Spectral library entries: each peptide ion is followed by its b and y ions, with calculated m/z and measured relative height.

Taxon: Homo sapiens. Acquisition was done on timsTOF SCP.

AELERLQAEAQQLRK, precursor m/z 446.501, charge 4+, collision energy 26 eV
272.682 64 y4^2
303.214 36 y2
336.711 55 y5^2
372.230 85 y6^2
416.298 29 y3
420.732 95 b7^2
436.751 65 y7^2
472.270 82 y8^2
520.772 56 b9^2
544.357 75 y4
599.315 34 b5
672.415 100 y5
712.399 35 b6
735.413 66 y12^2
743.452 54 y6
791.955 41 y13^2
840.457 27 b7
856.476 42 y14^2
872.495 31 y7
911.495 34 b8
943.532 29 y8
1582.902 5 y13

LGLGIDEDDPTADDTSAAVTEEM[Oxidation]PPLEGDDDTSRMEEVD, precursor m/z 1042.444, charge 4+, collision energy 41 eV
362.156 63 y3
454.302 43 b5
491.198 50 y4
684.765 100 y12^2
698.372 81 b7
778.340 68 y6
813.399 46 b8
854.354 49 y15^2
928.426 56 b9
1040.920 76 y18^2
1126.526 58 b11
1197.563 32 b12

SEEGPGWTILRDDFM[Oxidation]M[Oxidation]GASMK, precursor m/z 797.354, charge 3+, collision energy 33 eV
217.082 86 b2
346.124 76 b3
403.146 46 b4
500.199 94 b5
824.381 81 y14^2
994.457 68 y17^2
1022.968 100 y18^2

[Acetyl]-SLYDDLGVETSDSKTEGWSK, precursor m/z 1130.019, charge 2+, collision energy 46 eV
477.246 100 y4
636.251 10 b5
806.357 36 b7
922.463 51 y8
1034.468 47 b9
1124.522 65 y10

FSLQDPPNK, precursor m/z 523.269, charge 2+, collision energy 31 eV
261.156 44 y2
358.208 40 y3
455.261 100 y4
476.250 18 b4
570.288 25 y5
591.277 15 b5
698.347 11 y6
811.431 35 y7
898.463 26 y8

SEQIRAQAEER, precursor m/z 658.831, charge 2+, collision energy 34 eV
304.162 57 y2
345.140 100 b3
433.204 65 y3
458.225 74 b4
504.241 40 y4
614.326 79 b5
632.300 62 y5
685.363 32 b6
703.337 63 y6
813.421 55 b7
884.458 83 b8
1013.501 37 b9
1142.544 37 b10

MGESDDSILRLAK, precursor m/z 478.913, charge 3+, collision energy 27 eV
318.112 52 b3
405.144 20 b4
458.285 58 y8^2
487.335 100 y4
515.798 56 y9^2
520.171 65 b5
559.314 11 y10^2
600.419 74 y5
623.836 35 y11^2
635.198 32 b6
652.346 77 y12^2
800.535 22 y7
915.562 36 y8
1117.621 83 y10

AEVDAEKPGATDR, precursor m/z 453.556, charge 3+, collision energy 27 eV
290.146 18 y2
308.656 67 y6^2
372.704 32 y7^2
391.194 7 y3
415.182 19 b4
437.225 46 y8^2
462.231 51 y4
472.743 48 y9^2
519.252 33 y5
530.257 97 y10^2
579.791 42 y11^2
615.262 29 b6
616.305 100 y6
644.312 41 y12^2
744.400 26 y7
873.442 27 y8
897.431 22 b9
944.480 30 y9